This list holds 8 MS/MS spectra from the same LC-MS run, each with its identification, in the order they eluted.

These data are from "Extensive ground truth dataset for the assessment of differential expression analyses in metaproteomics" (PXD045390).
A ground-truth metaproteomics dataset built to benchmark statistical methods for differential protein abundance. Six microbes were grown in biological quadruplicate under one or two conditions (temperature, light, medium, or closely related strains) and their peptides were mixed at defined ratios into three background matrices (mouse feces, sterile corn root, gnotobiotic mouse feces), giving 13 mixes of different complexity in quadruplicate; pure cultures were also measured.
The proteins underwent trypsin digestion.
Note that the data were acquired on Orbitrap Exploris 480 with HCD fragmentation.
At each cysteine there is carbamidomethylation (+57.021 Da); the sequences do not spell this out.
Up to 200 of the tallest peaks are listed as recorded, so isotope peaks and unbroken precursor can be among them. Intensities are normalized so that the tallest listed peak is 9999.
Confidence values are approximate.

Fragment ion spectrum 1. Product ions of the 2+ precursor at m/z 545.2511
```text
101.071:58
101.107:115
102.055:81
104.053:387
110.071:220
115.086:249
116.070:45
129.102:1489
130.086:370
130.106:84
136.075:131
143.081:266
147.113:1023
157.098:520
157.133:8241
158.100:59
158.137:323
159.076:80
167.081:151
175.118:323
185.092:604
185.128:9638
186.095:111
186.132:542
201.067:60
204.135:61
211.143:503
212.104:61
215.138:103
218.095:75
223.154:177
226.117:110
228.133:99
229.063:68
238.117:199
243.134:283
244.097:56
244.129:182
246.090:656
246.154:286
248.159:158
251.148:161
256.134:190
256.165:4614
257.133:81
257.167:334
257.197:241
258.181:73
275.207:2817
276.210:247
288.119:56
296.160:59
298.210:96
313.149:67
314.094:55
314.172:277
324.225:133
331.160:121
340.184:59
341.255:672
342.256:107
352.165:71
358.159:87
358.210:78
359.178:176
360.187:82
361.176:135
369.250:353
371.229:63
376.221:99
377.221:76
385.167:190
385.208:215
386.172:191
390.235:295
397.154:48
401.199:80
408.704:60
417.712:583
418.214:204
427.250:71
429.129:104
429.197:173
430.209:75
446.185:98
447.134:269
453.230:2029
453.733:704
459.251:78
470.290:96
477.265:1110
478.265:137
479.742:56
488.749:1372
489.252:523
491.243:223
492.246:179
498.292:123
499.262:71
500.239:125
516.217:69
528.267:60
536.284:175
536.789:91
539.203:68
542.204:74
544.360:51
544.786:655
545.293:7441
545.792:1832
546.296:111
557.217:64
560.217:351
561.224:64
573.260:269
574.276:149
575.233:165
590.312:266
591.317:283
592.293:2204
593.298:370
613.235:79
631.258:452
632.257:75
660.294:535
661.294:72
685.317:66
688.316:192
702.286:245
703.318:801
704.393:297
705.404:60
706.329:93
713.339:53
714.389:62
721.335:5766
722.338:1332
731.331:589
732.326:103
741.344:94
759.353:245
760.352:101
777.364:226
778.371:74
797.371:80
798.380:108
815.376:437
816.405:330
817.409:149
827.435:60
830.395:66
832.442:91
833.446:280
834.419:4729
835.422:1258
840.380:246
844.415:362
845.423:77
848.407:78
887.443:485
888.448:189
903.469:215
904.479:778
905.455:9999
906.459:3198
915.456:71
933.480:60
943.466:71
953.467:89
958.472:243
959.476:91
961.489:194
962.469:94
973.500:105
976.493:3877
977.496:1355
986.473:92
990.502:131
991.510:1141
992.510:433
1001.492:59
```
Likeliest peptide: MNLASPDDAR
P(correct): 90%
Explained intensity: 4%
Backbone bonds with an ion: 6 of 9
Measured neutral mass: 1088.488 Da
Identified fragments: 246.090 = b2, 731.331 = y7, 660.294 = y6, 104.053 = imm(M), 844.415 = y8, 175.118 = y1, 246.154 = y2, 573.260 = y5, 359.178 = b3, 845.423 = y8 13C, 430.209 = b4, 218.095 = a2, 661.294 = y6 13C, 229.063 = b2-NH3

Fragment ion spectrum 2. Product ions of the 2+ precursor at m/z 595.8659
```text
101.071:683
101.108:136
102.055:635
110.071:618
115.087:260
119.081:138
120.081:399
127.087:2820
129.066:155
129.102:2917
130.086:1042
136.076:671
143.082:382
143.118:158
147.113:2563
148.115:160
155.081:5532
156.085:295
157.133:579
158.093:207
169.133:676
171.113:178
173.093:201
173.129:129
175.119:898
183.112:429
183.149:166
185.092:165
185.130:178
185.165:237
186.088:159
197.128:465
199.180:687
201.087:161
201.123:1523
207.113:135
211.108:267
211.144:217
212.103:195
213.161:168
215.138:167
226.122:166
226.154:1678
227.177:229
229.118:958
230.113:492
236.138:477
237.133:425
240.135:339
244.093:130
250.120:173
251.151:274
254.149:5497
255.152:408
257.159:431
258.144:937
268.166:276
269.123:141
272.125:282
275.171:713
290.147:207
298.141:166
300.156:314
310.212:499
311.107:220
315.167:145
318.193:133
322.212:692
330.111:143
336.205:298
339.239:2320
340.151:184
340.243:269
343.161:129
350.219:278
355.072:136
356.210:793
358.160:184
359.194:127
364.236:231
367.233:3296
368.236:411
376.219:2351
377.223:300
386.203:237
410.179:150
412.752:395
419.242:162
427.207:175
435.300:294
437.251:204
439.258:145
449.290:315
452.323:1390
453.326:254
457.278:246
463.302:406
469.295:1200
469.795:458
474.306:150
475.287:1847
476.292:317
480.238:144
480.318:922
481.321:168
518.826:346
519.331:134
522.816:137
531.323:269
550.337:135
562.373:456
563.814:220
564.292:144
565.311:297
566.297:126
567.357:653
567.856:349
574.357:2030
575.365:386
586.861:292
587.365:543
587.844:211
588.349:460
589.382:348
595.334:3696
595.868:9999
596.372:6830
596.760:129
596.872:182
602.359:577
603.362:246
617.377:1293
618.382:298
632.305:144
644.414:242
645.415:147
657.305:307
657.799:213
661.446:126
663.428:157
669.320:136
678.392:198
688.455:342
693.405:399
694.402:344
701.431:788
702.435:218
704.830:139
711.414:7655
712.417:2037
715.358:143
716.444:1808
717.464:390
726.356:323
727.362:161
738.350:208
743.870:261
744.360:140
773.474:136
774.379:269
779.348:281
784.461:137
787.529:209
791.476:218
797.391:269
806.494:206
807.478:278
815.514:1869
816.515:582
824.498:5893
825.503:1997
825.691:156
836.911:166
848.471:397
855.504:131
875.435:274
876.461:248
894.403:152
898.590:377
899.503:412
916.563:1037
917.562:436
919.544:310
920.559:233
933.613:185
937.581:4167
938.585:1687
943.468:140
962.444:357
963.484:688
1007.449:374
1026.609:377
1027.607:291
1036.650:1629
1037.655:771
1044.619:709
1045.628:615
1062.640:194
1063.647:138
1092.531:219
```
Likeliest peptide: GPVLIHVVTQK
P(correct): 99%
Explained intensity: 78%
Backbone bonds with an ion: 10 of 10
Measured neutral mass: 1189.717 Da
Identified fragments: 595.868 = parent++, 711.414 = y6, 596.372 = parent++ 13C, 824.498 = y7, 155.081 = b2, 254.149 = b3, 937.581 = y8, 367.233 = b4, 129.102 = y1-H2O, 127.087 = a2, 147.113 = y1, 376.219 = y3, 339.239 = a4, 712.417 = y6 13C, 574.357 = y5, 825.503 = y7 13C, 815.514 = b8, 475.287 = y4, 716.444 = b7, 938.585 = y8 13C, 226.154 = a3, 1036.650 = y9, 201.123 = VT internal, 452.323 = a5, 617.377 = b6, 469.295 = y8++, 130.086 = y1-NH3, 916.563 = b9, 258.144 = y2-NH3, 480.318 = b5, 356.210 = y6++, 1037.655 = y9 13C, 275.171 = y2, 1044.619 = b10, 199.180 = LI-CO internal, 101.071 = imm(Q), 169.133 = PV-CO internal, 567.357 = y10++, 110.071 = imm(H), 1045.628 = b10 13C, 816.515 = b8 13C, 310.212 = PVL internal, 230.113 = TQ internal, 236.138 = b3-H2O, 197.128 = PV internal, 469.795 = y8++ 13C, 917.562 = b9 13C, 257.159 = y2-H2O, 183.112 = VT-H2O internal, 237.133 = HV internal, 368.236 = b4 13C, 255.152 = b3 13C, 463.302 = VLIH internal, 693.405 = y6-H2O, 412.752 = y7++, 575.365 = y5 13C, 1026.609 = b10-H2O, 567.856 = y10++ 13C, 589.382 = a6, 518.826 = y9++, 694.402 = y6-H2O 13C, 476.292 = y4 13C, 449.290 = IHVV internal, 377.223 = y3 13C, 336.205 = HVV internal, 618.382 = b6 13C, 156.085 = b2 13C, 586.861 = parent-H2O++, 1027.607 = b10-H2O 13C, 350.219 = IHV internal, 807.478 = y7-NH3, 251.151 = IH internal, 340.243 = a4 13C, 453.326 = a5 13C, 457.278 = y4-H2O, 185.165 = VL-CO internal, 920.559 = y8-NH3, 364.236 = LIH internal, 227.177 = LI internal, 806.494 = y7-H2O, 437.251 = HVVT internal, 212.103 = TQ-H2O internal, 596.872 = parent++ 13C2, 481.321 = b5 13C, 213.161 = VL internal, 148.115 = y1 13C, 522.816 = b10++, 101.108 = imm(K), 519.331 = y9++ 13C, 173.129 = VT-CO internal, 359.194 = y3-NH3

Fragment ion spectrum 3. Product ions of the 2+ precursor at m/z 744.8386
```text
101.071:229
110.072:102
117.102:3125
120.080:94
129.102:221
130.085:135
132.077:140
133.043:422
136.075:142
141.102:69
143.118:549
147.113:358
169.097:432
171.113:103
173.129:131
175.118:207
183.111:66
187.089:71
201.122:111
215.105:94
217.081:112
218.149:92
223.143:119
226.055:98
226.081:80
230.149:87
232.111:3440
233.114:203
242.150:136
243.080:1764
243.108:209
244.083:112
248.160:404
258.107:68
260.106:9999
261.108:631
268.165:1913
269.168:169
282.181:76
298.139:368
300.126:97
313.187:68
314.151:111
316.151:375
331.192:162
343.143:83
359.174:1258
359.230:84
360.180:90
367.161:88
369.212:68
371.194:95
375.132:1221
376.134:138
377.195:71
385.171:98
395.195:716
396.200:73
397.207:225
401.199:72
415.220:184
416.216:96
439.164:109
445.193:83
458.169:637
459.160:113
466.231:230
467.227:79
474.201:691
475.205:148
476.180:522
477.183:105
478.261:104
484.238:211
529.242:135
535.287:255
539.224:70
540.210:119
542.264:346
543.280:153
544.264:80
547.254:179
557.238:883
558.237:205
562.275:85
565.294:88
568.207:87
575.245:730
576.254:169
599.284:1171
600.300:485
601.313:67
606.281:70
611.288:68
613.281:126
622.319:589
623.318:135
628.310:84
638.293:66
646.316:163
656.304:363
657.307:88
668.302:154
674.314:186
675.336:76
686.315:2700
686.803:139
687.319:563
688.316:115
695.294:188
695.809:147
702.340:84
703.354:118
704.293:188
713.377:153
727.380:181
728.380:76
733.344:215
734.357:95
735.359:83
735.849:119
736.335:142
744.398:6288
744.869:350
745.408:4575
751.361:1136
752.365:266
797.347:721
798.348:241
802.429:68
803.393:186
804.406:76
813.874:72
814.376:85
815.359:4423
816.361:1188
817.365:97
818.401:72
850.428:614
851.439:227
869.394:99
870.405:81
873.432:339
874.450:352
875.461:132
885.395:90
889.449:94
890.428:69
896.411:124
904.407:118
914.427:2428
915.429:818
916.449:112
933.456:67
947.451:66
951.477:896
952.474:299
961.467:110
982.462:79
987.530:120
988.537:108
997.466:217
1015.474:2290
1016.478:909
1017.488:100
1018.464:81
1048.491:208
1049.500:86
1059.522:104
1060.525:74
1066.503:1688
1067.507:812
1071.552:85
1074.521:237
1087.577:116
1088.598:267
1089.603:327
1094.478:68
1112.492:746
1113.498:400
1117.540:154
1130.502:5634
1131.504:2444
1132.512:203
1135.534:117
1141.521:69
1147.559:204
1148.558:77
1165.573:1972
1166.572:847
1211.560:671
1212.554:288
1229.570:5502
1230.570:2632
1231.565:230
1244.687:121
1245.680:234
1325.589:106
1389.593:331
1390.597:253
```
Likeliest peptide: VCVDTVESGFM[Oxidation]TK
P(correct): 99%
Explained intensity: 69%
Backbone bonds with an ion: 12 of 12
Measured neutral mass: 1487.663 Da
Identified fragments: 260.106 = b2, 1130.502 = y10, 1229.570 = y11, 815.359 = y7, 232.111 = a2, 686.315 = y6, 1230.570 = y11 13C, 1131.504 = y10 13C, 914.427 = y8, 1015.474 = y9, 1165.573 = y11-CH4SO, 1066.503 = y10-CH4SO, 359.174 = b3, 375.132 = CVD internal, 816.361 = y7 13C, 599.284 = y5, 751.361 = y7-CH4SO, 1016.478 = y9 13C, 951.477 = y9-CH4SO, 557.238 = b5-H2O, 1166.572 = y11-CH4SO 13C, 915.429 = y8 13C, 1067.507 = y10-CH4SO 13C, 1112.492 = y10-H2O, 575.245 = b5, 797.347 = y7-H2O, 395.195 = y3, 474.201 = b4, 1211.560 = y11-H2O, 261.108 = b2 13C, 850.428 = y8-CH4SO, 622.319 = y6-CH4SO, 687.319 = y6 13C, 476.180 = CVDT internal, 133.043 = imm(C(cam)), 248.160 = y2, 1113.498 = y10-H2O 13C, 316.151 = VDT internal, 298.139 = VDT-H2O internal, 656.304 = b6-H2O, 147.113 = y1, 542.264 = y4, 1389.593 = y12, 952.474 = y9-CH4SO 13C, 1212.554 = y11-H2O 13C, 752.365 = y7-CH4SO 13C, 535.287 = y5-CH4SO, 1390.597 = y12 13C, 798.348 = y7-H2O 13C, 1231.565 = y11 13C2, 851.439 = y8-CH4SO 13C, 129.102 = y1-H2O, 997.466 = y9-H2O, 558.237 = b5-H2O 13C, 1132.512 = y10 13C2, 233.114 = a2 13C, 674.314 = b6, 415.220 = VDTV internal, 547.254 = a5, 668.302 = y6-H2O, 475.205 = b4 13C, 376.134 = CVD internal 13C, 130.085 = y1-NH3, 623.318 = y6-CH4SO 13C, 173.129 = TV-CO internal, 896.411 = y8-H2O, 688.316 = y6 13C2, 217.081 = DT internal, 201.122 = TV internal, 439.164 = SGFM[Oxidation] internal, 477.183 = CVDT internal 13C, 478.261 = y4-CH4SO, 1017.488 = y9 13C2, 817.365 = y7 13C2, 120.080 = imm(F), 360.180 = b3 13C, 657.307 = b6-H2O 13C, 230.149 = y2-H2O, 445.193 = DTVE internal, 396.200 = y3 13C, 606.281 = y11-H2O++, 1094.478 = b10, 183.111 = TV-H2O internal

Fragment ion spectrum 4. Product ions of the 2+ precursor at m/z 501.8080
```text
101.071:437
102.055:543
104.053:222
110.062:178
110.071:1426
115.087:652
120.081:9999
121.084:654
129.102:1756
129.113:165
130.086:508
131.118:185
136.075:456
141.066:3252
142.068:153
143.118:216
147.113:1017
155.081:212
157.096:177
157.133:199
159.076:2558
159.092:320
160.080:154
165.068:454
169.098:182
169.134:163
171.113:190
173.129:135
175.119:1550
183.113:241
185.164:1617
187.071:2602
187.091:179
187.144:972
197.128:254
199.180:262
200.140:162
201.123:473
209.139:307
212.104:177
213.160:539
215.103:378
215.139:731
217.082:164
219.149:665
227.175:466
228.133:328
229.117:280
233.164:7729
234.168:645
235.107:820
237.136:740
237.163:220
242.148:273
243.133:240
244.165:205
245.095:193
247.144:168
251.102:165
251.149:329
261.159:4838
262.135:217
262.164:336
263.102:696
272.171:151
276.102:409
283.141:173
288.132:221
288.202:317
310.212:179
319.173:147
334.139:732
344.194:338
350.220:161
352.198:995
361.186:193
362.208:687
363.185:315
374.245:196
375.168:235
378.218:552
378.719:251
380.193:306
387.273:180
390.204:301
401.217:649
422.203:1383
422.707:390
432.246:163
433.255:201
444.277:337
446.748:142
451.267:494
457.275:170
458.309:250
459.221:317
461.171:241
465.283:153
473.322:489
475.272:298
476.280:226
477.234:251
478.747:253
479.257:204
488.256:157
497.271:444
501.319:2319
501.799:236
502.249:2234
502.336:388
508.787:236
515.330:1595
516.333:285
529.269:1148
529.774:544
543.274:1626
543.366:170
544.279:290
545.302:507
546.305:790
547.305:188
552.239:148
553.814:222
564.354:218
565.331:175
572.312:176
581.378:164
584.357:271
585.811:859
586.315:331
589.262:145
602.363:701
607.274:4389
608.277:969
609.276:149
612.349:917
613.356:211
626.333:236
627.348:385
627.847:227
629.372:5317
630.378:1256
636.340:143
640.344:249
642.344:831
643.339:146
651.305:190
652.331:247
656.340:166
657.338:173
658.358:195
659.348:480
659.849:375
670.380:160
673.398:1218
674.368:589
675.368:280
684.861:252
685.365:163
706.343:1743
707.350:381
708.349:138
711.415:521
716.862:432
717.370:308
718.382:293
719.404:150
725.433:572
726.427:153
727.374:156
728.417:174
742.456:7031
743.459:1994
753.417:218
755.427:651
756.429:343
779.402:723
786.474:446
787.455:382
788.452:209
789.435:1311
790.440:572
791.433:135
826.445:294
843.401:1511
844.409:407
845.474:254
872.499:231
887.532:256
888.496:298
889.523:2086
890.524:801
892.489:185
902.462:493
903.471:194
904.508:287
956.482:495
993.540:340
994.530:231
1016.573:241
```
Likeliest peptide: IFINGAVLR
P(correct): 99%
Explained intensity: 39%
Backbone bonds with an ion: 8 of 8
Measured neutral mass: 1001.601 Da
Identified fragments: 120.081 = imm(F), 233.164 = a2, 742.456 = y7, 629.372 = y6, 261.159 = b2, 889.523 = y8, 743.459 = y7 13C, 185.164 = VL-CO internal, 515.330 = y5, 175.119 = y1, 630.378 = y6 13C, 612.349 = y6-NH3, 890.524 = y8 13C, 121.084 = imm(F) 13C, 234.168 = a2 13C, 725.433 = y7-NH3, 213.160 = VL internal, 545.302 = b5, 262.164 = b2 13C, 228.133 = IN internal, 288.202 = y2, 516.333 = y5 13C, 458.309 = y4, 872.499 = y8-NH3, 143.118 = AV-CO internal, 613.356 = y6-NH3 13C, 374.245 = b3, 171.113 = AV internal, 387.273 = y3, 129.113 = imm(R), 200.140 = IN-CO internal
Another precursor seems to contribute: ADFITLHVPM[Oxidation]TDK, 3+, precursor 501.92. Ions: 147.113 = y1, 187.071 = b2, 334.139 = b3, 363.185 = y3, 607.274 = y5, 706.343 = y6, 843.401 = y7, 956.482 = y8, 994.530 = b9

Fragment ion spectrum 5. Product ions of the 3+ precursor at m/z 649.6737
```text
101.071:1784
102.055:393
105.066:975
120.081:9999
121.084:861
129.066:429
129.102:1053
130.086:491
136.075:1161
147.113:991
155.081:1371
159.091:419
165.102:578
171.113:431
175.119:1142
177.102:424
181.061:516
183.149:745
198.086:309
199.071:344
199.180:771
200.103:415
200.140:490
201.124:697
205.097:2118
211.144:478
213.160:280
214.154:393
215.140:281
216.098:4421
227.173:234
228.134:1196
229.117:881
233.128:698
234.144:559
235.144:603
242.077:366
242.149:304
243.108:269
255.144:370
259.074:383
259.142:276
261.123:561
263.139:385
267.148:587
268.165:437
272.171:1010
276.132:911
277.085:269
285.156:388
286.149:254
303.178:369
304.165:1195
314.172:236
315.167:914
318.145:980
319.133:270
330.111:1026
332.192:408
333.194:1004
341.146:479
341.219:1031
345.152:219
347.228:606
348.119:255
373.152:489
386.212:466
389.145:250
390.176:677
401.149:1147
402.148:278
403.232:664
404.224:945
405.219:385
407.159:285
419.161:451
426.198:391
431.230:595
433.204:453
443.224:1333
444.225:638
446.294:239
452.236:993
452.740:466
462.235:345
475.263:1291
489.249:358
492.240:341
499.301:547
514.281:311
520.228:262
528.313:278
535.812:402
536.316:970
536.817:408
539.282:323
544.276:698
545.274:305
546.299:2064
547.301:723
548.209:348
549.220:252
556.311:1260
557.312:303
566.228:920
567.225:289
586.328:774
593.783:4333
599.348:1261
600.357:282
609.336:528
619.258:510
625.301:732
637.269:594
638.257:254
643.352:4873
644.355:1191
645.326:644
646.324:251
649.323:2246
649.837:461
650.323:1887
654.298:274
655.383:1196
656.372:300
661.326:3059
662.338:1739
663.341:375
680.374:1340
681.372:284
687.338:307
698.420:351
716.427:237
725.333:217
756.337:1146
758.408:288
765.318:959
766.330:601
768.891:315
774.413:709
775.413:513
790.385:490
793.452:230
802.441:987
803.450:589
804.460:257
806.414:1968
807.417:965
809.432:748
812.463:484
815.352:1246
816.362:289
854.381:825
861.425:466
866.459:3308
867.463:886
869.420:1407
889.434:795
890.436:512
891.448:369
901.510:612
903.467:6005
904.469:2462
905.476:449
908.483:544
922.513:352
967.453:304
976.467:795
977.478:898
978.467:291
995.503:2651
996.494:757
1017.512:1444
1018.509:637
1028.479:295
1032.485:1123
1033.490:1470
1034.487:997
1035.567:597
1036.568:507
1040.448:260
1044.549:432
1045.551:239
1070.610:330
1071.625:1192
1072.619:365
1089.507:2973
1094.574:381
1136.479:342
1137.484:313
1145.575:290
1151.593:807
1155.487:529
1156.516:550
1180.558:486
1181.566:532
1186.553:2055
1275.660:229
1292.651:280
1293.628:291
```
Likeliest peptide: SQVQIVFQNPYGSLNPR
P(correct): 99%
Explained intensity: 36%
Backbone bonds with an ion: 15 of 16
Measured neutral mass: 1945.999 Da
Identified fragments: 120.081 = imm(F), 903.467 = y8, 643.352 = y6, 216.098 = b2, 866.459 = y15++, 904.469 = y8 13C, 806.414 = y7, 101.071 = imm(Q), 1017.512 = y9, 443.224 = b4, 556.311 = b5, 655.383 = b6, 644.355 = y6 13C, 136.075 = imm(Y), 175.119 = y1, 341.219 = VQI internal, 272.171 = y2, 452.236 = y8++, 802.441 = b7, 318.145 = PYG internal, 807.417 = y7 13C, 315.167 = b3, 121.084 = imm(F) 13C, 586.328 = y5, 390.176 = FQN internal, 444.225 = b4 13C, 1018.509 = y9 13C, 803.450 = b7 13C, 499.301 = y4, 386.212 = y3, 452.740 = y8++ 13C, 905.476 = y8 13C2, 1044.549 = b9, 426.198 = b4-NH3, 285.156 = y5-NH3++, 255.144 = y2-NH3, 199.071 = b2-NH3, 539.282 = b5-NH3, 198.086 = b2-H2O, 557.312 = b5 13C, 1145.575 = y10, 1292.651 = y11, 528.313 = a5, 804.460 = b7 13C2, 1045.551 = b9 13C
Another precursor seems to contribute: EM[Oxidation]AAFAQFGSDLDAATQR, 3+, precursor 648.96. Ions: 277.085 = b2, 303.178 = y2, 348.119 = b3, 404.224 = y3, 419.161 = b4, 475.263 = y4, 546.299 = y5, 566.228 = b5, 637.269 = b6, 661.326 = y6, 765.318 = b7, 774.413 = y7, 889.434 = y8, 976.467 = y9, 1033.490 = y10, 1180.558 = y11

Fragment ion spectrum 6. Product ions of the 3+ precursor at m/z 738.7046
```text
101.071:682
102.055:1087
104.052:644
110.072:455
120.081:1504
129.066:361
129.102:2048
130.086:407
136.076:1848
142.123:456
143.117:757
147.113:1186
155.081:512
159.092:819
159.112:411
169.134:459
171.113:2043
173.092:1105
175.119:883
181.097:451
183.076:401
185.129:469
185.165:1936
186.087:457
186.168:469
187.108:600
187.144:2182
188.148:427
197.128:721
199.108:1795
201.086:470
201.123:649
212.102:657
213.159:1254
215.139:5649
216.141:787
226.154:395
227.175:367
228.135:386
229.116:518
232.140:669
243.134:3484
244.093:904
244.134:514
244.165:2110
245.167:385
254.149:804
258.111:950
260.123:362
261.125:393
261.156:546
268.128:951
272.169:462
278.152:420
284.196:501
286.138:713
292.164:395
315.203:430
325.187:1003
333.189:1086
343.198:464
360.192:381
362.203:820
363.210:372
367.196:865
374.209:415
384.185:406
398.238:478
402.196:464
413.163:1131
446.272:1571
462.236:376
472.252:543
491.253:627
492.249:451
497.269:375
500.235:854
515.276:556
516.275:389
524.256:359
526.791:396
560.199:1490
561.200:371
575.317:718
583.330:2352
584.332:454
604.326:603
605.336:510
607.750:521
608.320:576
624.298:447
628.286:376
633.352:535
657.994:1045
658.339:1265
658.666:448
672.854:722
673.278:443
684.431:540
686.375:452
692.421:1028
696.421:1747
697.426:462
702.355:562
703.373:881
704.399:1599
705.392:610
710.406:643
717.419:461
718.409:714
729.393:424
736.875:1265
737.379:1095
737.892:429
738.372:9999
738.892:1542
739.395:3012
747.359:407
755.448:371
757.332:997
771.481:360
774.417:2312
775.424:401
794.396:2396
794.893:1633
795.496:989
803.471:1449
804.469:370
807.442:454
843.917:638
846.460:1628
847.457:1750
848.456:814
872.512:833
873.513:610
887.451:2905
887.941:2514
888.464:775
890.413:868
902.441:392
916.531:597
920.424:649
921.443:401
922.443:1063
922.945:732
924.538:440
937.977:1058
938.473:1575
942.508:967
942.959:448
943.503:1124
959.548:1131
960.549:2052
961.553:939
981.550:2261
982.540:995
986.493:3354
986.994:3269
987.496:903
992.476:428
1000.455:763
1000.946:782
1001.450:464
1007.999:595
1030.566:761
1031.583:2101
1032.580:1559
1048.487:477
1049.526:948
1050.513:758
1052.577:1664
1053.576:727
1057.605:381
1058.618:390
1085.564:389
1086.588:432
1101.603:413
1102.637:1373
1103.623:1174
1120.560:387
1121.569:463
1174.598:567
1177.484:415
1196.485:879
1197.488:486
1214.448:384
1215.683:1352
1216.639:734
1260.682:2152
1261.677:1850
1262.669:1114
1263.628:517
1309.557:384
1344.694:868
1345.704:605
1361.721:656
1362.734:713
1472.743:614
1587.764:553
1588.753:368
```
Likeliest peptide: IEPTSVDGAEYAGEVLHLTGR
P(correct): 99%
Explained intensity: 31%
Backbone bonds with an ion: 18 of 20
Measured neutral mass: 2213.092 Da
Identified fragments: 215.139 = a2, 243.134 = b2, 986.493 = y19++, 986.994 = y19++ 13C, 887.451 = y17++, 794.396 = y15++, 583.330 = y5, 981.550 = y9, 136.076 = imm(Y), 696.421 = y6, 1052.577 = y10, 794.893 = y15++ 13C, 938.473 = y18++ 13C, 446.272 = y4, 736.875 = y14++, 737.379 = y14++ 13C, 102.055 = imm(E), 333.189 = y3, 937.977 = y18++, 657.994 = y19+++, 795.496 = y7, 268.128 = PTS-H2O internal, 258.111 = GAE internal, 244.093 = DGA internal, 987.496 = y19++ 13C2, 175.119 = y1, 1344.694 = y12, 500.235 = PTSVD internal, 216.141 = a2 13C, 1053.576 = y10 13C, 672.854 = y12++, 286.138 = PTS internal, 232.140 = y2, 843.917 = y16++, 1472.743 = y14, 1345.704 = y12 13C, 608.320 = y11++, 1587.764 = y15, 398.238 = y7++, 697.426 = y6 13C, 110.072 = imm(H), 584.332 = y5 13C, 924.538 = y8, 526.791 = y10++, 292.164 = y5++
Another precursor seems to contribute: ITGTAALELLETGGK, 2+, precursor 737.41. Ions: 147.113 = y1, 261.156 = y3, 362.203 = y4, 717.419 = y7, 846.460 = y8, 959.548 = y9

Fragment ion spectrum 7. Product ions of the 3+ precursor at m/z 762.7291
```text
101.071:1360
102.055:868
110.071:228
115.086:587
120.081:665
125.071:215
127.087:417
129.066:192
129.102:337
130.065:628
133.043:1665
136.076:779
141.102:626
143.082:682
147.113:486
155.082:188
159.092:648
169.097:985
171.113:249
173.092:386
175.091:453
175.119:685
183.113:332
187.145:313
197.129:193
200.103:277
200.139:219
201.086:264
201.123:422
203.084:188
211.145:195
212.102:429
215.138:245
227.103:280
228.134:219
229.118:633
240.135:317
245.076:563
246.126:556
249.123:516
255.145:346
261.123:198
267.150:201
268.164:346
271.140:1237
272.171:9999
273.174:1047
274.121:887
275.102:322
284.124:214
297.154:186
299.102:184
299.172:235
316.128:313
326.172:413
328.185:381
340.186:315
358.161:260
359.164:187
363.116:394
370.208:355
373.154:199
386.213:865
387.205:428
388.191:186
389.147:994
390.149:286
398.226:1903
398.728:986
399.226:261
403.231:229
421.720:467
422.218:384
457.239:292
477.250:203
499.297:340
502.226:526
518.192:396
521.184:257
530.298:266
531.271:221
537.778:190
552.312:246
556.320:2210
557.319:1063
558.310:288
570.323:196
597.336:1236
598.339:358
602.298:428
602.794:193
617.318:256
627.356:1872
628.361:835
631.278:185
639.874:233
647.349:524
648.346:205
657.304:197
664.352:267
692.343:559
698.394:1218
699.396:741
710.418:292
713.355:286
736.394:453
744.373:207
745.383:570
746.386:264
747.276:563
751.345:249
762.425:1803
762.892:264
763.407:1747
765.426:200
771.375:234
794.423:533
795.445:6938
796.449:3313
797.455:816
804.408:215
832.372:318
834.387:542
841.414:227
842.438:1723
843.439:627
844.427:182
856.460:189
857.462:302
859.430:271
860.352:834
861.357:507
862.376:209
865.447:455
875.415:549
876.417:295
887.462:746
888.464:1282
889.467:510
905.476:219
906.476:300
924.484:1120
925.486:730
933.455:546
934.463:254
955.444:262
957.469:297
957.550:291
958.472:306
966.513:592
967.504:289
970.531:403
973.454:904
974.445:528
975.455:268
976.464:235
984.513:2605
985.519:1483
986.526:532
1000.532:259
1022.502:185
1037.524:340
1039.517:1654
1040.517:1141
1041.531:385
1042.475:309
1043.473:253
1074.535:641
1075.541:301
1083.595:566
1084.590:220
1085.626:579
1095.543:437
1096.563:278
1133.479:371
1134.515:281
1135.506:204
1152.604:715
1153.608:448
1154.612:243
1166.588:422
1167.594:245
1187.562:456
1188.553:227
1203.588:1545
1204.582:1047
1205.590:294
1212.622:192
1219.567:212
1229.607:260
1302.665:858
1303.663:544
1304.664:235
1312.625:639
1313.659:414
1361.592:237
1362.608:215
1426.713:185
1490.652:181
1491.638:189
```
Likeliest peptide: AAGSIGIPGLYVTEDPGAVDNAAK
P(correct): 90%
Explained intensity: 10%
Backbone bonds with an ion: 12 of 23
Measured neutral mass: 2285.165 Da
Identified fragments: 842.438 = y9, 102.055 = imm(E), 136.076 = imm(Y), 143.082 = b2, 843.439 = y9 13C, 115.086 = a2, 745.383 = y8, 147.113 = y1, 421.720 = y9++, 1187.562 = y12, 201.123 = y2-NH3, 422.218 = y9++ 13C, 129.102 = y1-H2O, 958.472 = y10 13C, 906.476 = y18-H2O++, 957.469 = y10, 457.239 = b6, 200.103 = b3, 746.386 = y8 13C, 1000.532 = b11, 617.318 = y6, 552.312 = b7-H2O, 403.231 = y4, 200.139 = y2-H2O, 125.071 = b2-H2O, 570.323 = b7, 1426.713 = b15-H2O
Another precursor seems to contribute: AMCTGPELLCLDEPAAGLNPR, 3+, precursor 762.36. Ions: 175.119 = y1, 203.084 = b2, 272.171 = y2, 363.116 = b3, 386.213 = y3, 499.297 = y4, 521.184 = b5, 556.320 = y5, 627.356 = y6, 698.394 = y7, 747.276 = b7, 795.445 = y8, 924.484 = y9, 973.454 = b9, 1039.517 = y10, 1133.479 = b10, 1152.604 = y11, 1312.625 = y12, 1361.592 = b12

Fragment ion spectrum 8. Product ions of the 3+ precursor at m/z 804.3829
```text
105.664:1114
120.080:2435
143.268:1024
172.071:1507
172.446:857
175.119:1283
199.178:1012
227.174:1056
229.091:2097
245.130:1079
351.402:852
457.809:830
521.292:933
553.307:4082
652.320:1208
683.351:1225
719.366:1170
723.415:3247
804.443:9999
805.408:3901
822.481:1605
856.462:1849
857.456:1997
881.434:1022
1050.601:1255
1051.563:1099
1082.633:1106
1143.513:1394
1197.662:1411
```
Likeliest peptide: NGGFPPLM[Oxidation]IDPIDFTQMFAQR
P(correct): 90%
Explained intensity: 24%
Backbone bonds with an ion: 8 of 20
Measured neutral mass: 2410.127 Da
Identified fragments: 120.080 = imm(F), 229.091 = b3, 172.071 = b2, 1143.513 = y9, 175.119 = y1, 683.351 = b7, 652.320 = y5, 881.434 = y7, 521.292 = y4